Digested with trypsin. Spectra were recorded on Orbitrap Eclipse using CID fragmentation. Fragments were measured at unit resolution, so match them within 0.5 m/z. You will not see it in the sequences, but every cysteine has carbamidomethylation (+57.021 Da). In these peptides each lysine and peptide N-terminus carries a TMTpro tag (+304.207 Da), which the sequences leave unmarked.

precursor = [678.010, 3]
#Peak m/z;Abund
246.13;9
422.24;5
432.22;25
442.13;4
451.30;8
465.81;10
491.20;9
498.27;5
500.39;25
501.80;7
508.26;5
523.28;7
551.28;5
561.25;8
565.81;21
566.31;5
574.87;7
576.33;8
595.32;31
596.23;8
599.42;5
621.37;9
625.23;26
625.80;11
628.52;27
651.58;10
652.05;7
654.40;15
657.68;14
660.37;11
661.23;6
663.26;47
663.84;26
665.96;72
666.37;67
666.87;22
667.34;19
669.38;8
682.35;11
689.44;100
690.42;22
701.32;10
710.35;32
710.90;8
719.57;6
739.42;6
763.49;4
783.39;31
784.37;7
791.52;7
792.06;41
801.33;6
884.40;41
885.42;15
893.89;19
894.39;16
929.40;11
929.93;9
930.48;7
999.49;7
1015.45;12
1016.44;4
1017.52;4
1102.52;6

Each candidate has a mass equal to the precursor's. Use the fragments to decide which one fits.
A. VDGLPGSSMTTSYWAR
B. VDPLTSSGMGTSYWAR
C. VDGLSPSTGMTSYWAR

A, that is, VDGLPGSSMTTSYWAR. Matched b and y ions: 14 for A, 6 for B and 8 for C.

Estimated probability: 0.99
Annotated peaks: 689.44 is b4+, 663.26 is y12-H2O++, 792.06 is b13-H2O++, 884.40 is y7+, 710.35 is b12-H2O++, 595.32 is y4+, 783.39 is y6+, 625.23 is b10++, 500.39 is b8-H2O++, 432.22 is y3+, 690.42 is b4+ isotope, 565.81 is b9-H2O++, 893.89 is b14++, 885.42 is y7+ isotope, 1015.45 is y8+, 929.40 is b15++, 682.35 is y5+, 465.81 is b7++, 246.13 is y2+, 596.23 is y4+ isotope, 576.33 is b3+, 784.37 is y6+ isotope, 999.49 is b8-H2O+, 574.87 is b9++, 719.57 is b12++, 1102.52 is y9+, 508.26 is y8++, 1017.52 is b8+, 1016.44 is y8+ isotope